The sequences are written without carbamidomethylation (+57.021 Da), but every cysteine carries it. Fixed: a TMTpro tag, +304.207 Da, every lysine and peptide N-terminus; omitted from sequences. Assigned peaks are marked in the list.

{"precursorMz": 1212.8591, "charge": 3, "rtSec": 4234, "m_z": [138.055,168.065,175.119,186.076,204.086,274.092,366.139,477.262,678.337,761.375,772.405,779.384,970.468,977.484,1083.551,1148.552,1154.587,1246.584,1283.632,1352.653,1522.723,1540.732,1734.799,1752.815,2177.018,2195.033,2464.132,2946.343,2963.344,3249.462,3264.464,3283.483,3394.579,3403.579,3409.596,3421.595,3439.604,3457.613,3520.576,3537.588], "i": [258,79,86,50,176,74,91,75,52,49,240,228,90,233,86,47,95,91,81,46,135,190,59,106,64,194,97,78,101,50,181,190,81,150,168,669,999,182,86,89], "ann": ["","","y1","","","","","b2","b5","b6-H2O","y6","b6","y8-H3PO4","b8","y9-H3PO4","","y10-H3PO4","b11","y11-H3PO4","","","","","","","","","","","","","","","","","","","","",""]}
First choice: GDGGSTPTPGDS[Phospho]LQNPDTSSEALS[Phospho]EPESQRR - 30% or GDGGSTPTPGDSLQNPDTSS[Phospho]EALS[Phospho]EPESQRR - 25% or GDGGSTPTPGDSLQNPDTS[Phospho]SEALS[Phospho]EPESQRR - 20% or GDGGSTPTPGDSLQNPDT[Phospho]SSEALS[Phospho]EPESQRR - 10%
Too few site-determining ions to place the modification firmly.
Protein's organism: Rattus norvegicus

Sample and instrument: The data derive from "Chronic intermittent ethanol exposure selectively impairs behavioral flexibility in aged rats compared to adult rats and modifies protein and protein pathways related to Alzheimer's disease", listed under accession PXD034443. Source species: Rattus norvegicus. Sample conditions: material: hippocampus; time: aged (70 weeks old at start); extract: phosphopeptide enrichment; tmt mix: ethanol gavage and water gavage rats; fraction: 11. The enzyme used for digestion was trypsin. Source instrument: Q Exactive HF.